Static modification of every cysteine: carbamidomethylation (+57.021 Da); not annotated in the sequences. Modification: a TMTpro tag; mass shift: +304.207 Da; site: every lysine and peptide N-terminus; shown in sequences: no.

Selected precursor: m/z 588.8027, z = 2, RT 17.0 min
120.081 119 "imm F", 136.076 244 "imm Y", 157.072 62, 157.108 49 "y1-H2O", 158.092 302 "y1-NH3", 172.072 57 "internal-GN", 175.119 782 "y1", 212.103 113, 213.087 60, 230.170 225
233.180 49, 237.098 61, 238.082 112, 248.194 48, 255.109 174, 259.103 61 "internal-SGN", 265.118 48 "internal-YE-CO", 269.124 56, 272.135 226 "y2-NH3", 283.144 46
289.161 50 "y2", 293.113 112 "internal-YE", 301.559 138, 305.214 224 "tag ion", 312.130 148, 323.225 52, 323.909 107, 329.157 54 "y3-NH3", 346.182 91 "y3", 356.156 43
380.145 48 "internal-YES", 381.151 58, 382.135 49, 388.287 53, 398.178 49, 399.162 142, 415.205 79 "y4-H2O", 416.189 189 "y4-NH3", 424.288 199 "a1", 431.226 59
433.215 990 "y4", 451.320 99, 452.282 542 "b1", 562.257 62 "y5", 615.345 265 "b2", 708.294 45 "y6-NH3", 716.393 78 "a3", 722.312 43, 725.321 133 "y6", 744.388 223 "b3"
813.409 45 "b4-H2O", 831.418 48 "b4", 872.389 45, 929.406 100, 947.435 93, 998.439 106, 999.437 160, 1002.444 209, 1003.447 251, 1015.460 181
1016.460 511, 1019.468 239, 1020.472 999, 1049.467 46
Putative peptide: FYESGNR
Estimated confidence: very strong
Elemental formula: C46[13C]7H78N12[15N]2O16 | Error: +1.1 ppm | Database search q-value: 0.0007 | Species: Rattus norvegicus | Measured neutral mass: 1175.591 Da

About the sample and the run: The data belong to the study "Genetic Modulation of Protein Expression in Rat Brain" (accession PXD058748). The specimen is from Rattus norvegicus. The sample: material: whole brain. Digestion was done with trypsin. Acquired on Orbitrap Fusion with HCD.